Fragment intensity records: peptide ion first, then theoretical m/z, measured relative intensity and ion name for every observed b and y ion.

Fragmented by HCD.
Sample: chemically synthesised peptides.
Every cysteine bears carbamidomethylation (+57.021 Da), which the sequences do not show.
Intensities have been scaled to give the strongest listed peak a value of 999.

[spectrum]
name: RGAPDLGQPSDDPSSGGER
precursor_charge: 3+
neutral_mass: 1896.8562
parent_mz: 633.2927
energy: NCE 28
| m/z | int | assignment |
| :--- | :--- | :--- |
| 175.119 | 22 | y1 |
| 285.167 | 43 | b3 |
| 305.669 | 108 | b6^2 |
| 334.180 | 182 | b7^2 |
| 345.164 | 140 | y7^2 |
| 361.183 | 7 | y3 |
| 398.209 | 36 | b8^2 |
| 402.678 | 25 | y8^2 |
| 418.204 | 36 | y4 |
| 446.735 | 12 | b9^2 |
| 490.251 | 9 | b10^2 |
| 497.247 | 375 | b5 |
| 505.237 | 43 | y5 |
| 552.234 | 999 | y11^2 |
| 592.269 | 54 | y6 |
| 610.331 | 348 | b6 |
| 667.352 | 240 | b7 |
| 689.321 | 497 | y7 |
| 795.411 | 868 | b8 |
| 804.348 | 111 | y8 |
| 919.375 | 126 | y9 |
| 979.496 | 8 | b10 |
| 1006.407 | 110 | y10 |
| 1094.522 | 14 | b11 |
| 1103.460 | 475 | y11 |
| 1209.549 | 46 | b12 |

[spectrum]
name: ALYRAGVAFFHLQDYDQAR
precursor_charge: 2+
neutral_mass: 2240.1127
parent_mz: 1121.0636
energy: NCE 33
| m/z | int | assignment |
| :--- | :--- | :--- |
| 175.119 | 316 | y1 |
| 185.128 | 38 | b2 |
| 246.156 | 69 | y2 |
| 374.215 | 999 | y3 |
| 504.293 | 171 | b4 |
| 617.330 | 43 | b11^2 |
| 652.305 | 868 | y5 |
| 767.332 | 48 | y6 |
| 795.415 | 126 | b14^2 |
| 895.390 | 42 | y7 |
| 934.460 | 113 | b16^2 |
| 998.489 | 42 | b17^2 |
| 1008.474 | 138 | y8 |
| 1096.594 | 65 | b10 |
| 1145.533 | 117 | y9 |
| 1233.653 | 50 | b11 |
| 1292.602 | 124 | y10 |
| 1589.822 | 248 | b14 |
| 1867.913 | 37 | b16 |

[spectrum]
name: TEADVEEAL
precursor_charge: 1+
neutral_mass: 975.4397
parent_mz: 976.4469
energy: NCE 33
| m/z | int | assignment |
| :--- | :--- | :--- |
| 132.102 | 109 | y1 |
| 203.139 | 115 | y2 |
| 231.098 | 996 | b2 |
| 302.135 | 352 | b3 |
| 417.162 | 999 | b4 |
| 516.230 | 202 | b5 |
| 645.273 | 92 | b6 |

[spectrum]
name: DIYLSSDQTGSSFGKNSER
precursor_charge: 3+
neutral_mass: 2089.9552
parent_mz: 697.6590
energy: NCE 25
| m/z | int | assignment |
| :--- | :--- | :--- |
| 175.119 | 15 | y1 |
| 229.118 | 158 | b2 |
| 304.162 | 2 | y2 |
| 391.194 | 5 | y3 |
| 392.182 | 194 | b3 |
| 462.730 | 3 | y8^2 |
| 505.237 | 9 | y4 |
| 505.266 | 34 | b4 |
| 534.757 | 15 | y10^2 |
| 585.281 | 24 | y11^2 |
| 592.298 | 9 | b5 |
| 633.331 | 7 | y5 |
| 649.310 | 47 | y12^2 |
| 679.330 | 7 | b6 |
| 690.353 | 18 | y6 |
| 706.824 | 72 | y13^2 |
| 750.340 | 219 | y14^2 |
| 793.856 | 999 | y15^2 |
| 793.870 | 999 | b15^2 |
| 794.357 | 555 | b7 |
| 837.421 | 14 | y7 |
| 850.398 | 460 | y16^2 |
| 850.892 | 282 | b16^2 |
| 924.453 | 13 | y8 |
| 931.929 | 567 | y17^2 |
| 1011.485 | 10 | y9 |
| 1068.507 | 34 | y10 |
| 1169.555 | 23 | y11 |
| 1297.613 | 7 | y12 |
| 1412.640 | 5 | y13 |

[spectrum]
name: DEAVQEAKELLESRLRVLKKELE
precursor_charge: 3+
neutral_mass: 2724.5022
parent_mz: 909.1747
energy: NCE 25
| m/z | int | assignment |
| :--- | :--- | :--- |
| 148.060 | 115 | y1 |
| 245.077 | 509 | b2 |
| 261.145 | 108 | y2 |
| 316.114 | 999 | b3 |
| 415.182 | 326 | b4 |
| 518.282 | 102 | y4 |
| 685.928 | 264 | y11^2 |
| 928.054 | 107 | y15^2 |
| 992.102 | 174 | y16^2 |
| 1027.620 | 254 | y17^2 |
| 1092.141 | 410 | y18^2 |
| 1156.171 | 833 | y19^2 |
| 1233.190 | 150 | b21^2 |
| 1241.224 | 119 | y21^2 |

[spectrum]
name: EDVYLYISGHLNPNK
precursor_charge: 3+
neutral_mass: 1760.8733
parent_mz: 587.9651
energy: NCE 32
| m/z | int | assignment |
| :--- | :--- | :--- |
| 147.113 | 119 | y1 |
| 245.077 | 725 | b2 |
| 261.156 | 84 | y2 |
| 344.145 | 194 | b3 |
| 358.208 | 550 | y3 |
| 361.701 | 92 | y6^2 |
| 390.212 | 101 | y7^2 |
| 433.728 | 401 | y8^2 |
| 472.251 | 328 | y4 |
| 490.270 | 509 | y9^2 |
| 571.801 | 691 | y10^2 |
| 585.336 | 185 | y5 |
| 628.343 | 273 | y11^2 |
| 709.875 | 138 | y12^2 |
| 722.394 | 115 | y6 |
| 779.416 | 389 | y7 |
| 866.448 | 999 | y8 |
| 979.532 | 500 | y9 |
| 1142.595 | 298 | y10 |
| 1255.679 | 30 | y11 |

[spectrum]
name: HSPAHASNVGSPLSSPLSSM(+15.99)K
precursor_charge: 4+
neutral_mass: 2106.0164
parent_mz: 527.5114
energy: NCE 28
| m/z | int | assignment |
| :--- | :--- | :--- |
| 147.113 | 79 | y1 |
| 225.098 | 71 | b2 |
| 230.110 | 17 | b7^3 |
| 301.146 | 66 | b6^2 |
| 301.147 | 66 | b9^3 |
| 339.678 | 579 | y6^2 |
| 349.165 | 28 | b11^3 |
| 381.180 | 35 | y3 |
| 381.516 | 68 | b12^3 |
| 383.194 | 135 | y7^2 |
| 448.221 | 48 | b14^3 |
| 451.217 | 29 | b9^2 |
| 468.212 | 155 | y4 |
| 477.232 | 38 | b15^3 |
| 479.728 | 75 | b10^2 |
| 509.583 | 34 | b16^3 |
| 523.244 | 999 | b11^2 |
| 571.771 | 69 | b12^2 |
| 572.286 | 53 | y17^3 |
| 581.296 | 107 | y5 |
| 628.313 | 220 | b13^2 |
| 628.316 | 220 | y19^3 |
| 654.311 | 151 | b20^3 |
| 671.829 | 71 | b14^2 |
| 678.349 | 479 | y6 |
| 715.345 | 46 | b15^2 |
| 765.381 | 154 | y7 |
| 852.413 | 159 | y8 |
| 1045.481 | 53 | b11 |

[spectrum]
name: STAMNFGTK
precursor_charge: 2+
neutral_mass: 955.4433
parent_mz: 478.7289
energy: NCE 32
| m/z | int | assignment |
| :--- | :--- | :--- |
| 147.113 | 82 | y1 |
| 189.087 | 363 | b2 |
| 248.160 | 89 | y2 |
| 260.124 | 54 | b3 |
| 305.182 | 241 | y3 |
| 349.171 | 15 | y6^2 |
| 384.689 | 13 | y7^2 |
| 391.165 | 4 | b4 |
| 435.213 | 10 | y8^2 |
| 452.250 | 257 | y4 |
| 566.293 | 391 | y5 |
| 697.334 | 575 | y6 |
| 709.297 | 7 | b7 |
| 768.371 | 999 | y7 |
| 869.419 | 42 | y8 |

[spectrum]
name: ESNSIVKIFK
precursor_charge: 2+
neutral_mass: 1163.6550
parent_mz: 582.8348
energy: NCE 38
| m/z | int | assignment |
| :--- | :--- | :--- |
| 147.113 | 676 | y1 |
| 217.082 | 154 | b2 |
| 294.181 | 999 | y2 |
| 317.718 | 10 | y5^2 |
| 331.125 | 54 | b3 |
| 374.260 | 18 | y6^2 |
| 407.265 | 516 | y3 |
| 417.776 | 60 | y7^2 |
| 418.157 | 109 | b4 |
| 474.797 | 40 | y8^2 |
| 518.313 | 59 | y9^2 |
| 531.241 | 34 | b5 |
| 535.360 | 490 | y4 |
| 630.309 | 27 | b6 |
| 634.429 | 680 | y5 |
| 747.513 | 238 | y6 |
| 834.545 | 248 | y7 |
| 871.488 | 63 | b8 |
| 948.588 | 95 | y8 |
| 1018.557 | 25 | b9 |
| 1035.620 | 25 | y9 |

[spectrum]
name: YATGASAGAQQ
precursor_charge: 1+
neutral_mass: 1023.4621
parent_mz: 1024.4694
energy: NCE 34
| m/z | int | assignment |
| :--- | :--- | :--- |
| 147.076 | 406 | y1 |
| 235.108 | 438 | b2 |
| 275.135 | 999 | y2 |
| 336.155 | 190 | b3 |
| 346.172 | 232 | y3 |
| 393.177 | 270 | b4 |
| 403.194 | 302 | y4 |
| 464.214 | 277 | b5 |
| 474.231 | 272 | y5 |
| 551.246 | 232 | b6 |
| 561.263 | 465 | y6 |
| 622.283 | 97 | b7 |
| 632.300 | 174 | y7 |
| 679.305 | 165 | b8 |
| 689.321 | 153 | y8 |
| 750.342 | 140 | b9 |
| 790.369 | 98 | y9 |
| 861.406 | 42 | y10 |

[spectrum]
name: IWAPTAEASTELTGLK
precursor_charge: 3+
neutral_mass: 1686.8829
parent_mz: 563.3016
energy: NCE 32
| m/z | int | assignment |
| :--- | :--- | :--- |
| 147.113 | 391 | y1 |
| 260.197 | 85 | y2 |
| 300.171 | 999 | b2 |
| 317.218 | 126 | y3 |
| 371.208 | 289 | b3 |
| 381.224 | 73 | y7^2 |
| 418.266 | 209 | y4 |
| 531.350 | 209 | y5 |
| 569.308 | 61 | b5 |
| 640.345 | 263 | b6 |
| 659.348 | 171 | y13^2 |
| 660.393 | 153 | y6 |
| 694.867 | 50 | y14^2 |
| 769.388 | 187 | b7 |
| 848.472 | 260 | y8 |
| 919.509 | 124 | y9 |
| 1119.589 | 52 | y11 |

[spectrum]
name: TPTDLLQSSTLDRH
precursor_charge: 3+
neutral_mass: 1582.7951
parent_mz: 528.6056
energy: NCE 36
| m/z | int | assignment |
| :--- | :--- | :--- |
| 156.077 | 304 | y1 |
| 156.593 | 65 | y2^2 |
| 199.108 | 362 | b2 |
| 214.106 | 17 | y3^2 |
| 270.648 | 125 | y4^2 |
| 300.155 | 43 | b3 |
| 312.178 | 517 | y2 |
| 321.172 | 177 | y5^2 |
| 364.688 | 94 | y6^2 |
| 408.204 | 62 | y7^2 |
| 415.182 | 442 | b4 |
| 427.205 | 999 | y3 |
| 472.233 | 47 | y8^2 |
| 528.266 | 715 | b5 |
| 528.775 | 56 | y9^2 |
| 540.289 | 883 | y4 |
| 585.317 | 40 | y10^2 |
| 641.337 | 959 | y5 |
| 641.350 | 959 | b6 |
| 642.831 | 28 | y11^2 |
| 693.355 | 91 | y12^2 |
| 728.369 | 574 | y6 |
| 741.881 | 12 | y13^2 |
| 769.409 | 56 | b7 |
| 815.401 | 962 | y7 |
| 856.441 | 11 | b8 |
| 943.459 | 312 | y8 |
| 943.473 | 312 | b9 |
| 1056.543 | 95 | y9 |
| 1169.627 | 15 | y10 |
| 1284.654 | 8 | y11 |